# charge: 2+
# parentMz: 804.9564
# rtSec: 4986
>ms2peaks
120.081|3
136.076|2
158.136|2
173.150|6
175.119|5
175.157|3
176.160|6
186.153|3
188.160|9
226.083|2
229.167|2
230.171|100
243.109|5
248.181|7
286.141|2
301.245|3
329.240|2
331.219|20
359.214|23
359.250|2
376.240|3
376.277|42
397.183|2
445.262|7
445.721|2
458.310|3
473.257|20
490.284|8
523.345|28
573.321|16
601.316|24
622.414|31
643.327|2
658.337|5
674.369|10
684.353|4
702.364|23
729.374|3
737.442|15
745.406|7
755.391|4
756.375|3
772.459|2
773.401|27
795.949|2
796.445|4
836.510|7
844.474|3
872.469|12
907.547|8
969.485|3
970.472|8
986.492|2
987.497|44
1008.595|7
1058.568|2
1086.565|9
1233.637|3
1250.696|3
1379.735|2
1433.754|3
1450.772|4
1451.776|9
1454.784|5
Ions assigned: y1 +K(tmt) 376.277, y2 +F 523.345, y3 +V 622.414, y4 +D 737.442, y5 +V 836.510, y6 +A 907.547, y7 +T 1008.595, y9 +NQ 1250.696, b1 +(tmt)-E 359.214, b2 +N 473.257, b3 +Q 601.316, b4 +T 702.364, b5 +A 773.401, b6 +V 872.469, b7 +D 987.497, b8 +V 1086.565, b9 +F 1233.637, y1-NH3 359.250, b4-H2O 684.353, b5-H2O 755.391, b5-NH3 756.375, b7-H2O 969.485, b7-NH3 970.472, a1 331.219, a2 445.262, a3 573.321, a4 674.369, a5 745.406, a6 844.474, a8 1058.568, precursor-H2O++ 795.949, precursor-NH3++ 796.445, internal NQ 243.109, internal AVD 286.141, imm(F) 120.081, cleaved tag 230.171
Interpretation: (tmt)-ENQTAVDVFK(tmt)
Confidence: very high, 99%
PTMs: a TMT 6/10/11-plex tag on the N-terminus and a TMT 6/10/11-plex tag on K10; Molecular formula: C66[13C]8H119N15[15N]2O22; Error: +3.6 ppm; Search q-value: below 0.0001; Protein's organism: Mus musculus

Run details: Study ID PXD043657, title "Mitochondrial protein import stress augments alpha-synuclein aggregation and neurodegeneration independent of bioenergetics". In terms of species, the sample is from Mus musculus. Recorded for this sample: material: spinal cord, Triton X-100 insoluble fraction; extract: 0.5% Triton X-100 insoluble fraction. Protease used: trypsin. Acquired on Orbitrap Fusion Lumos.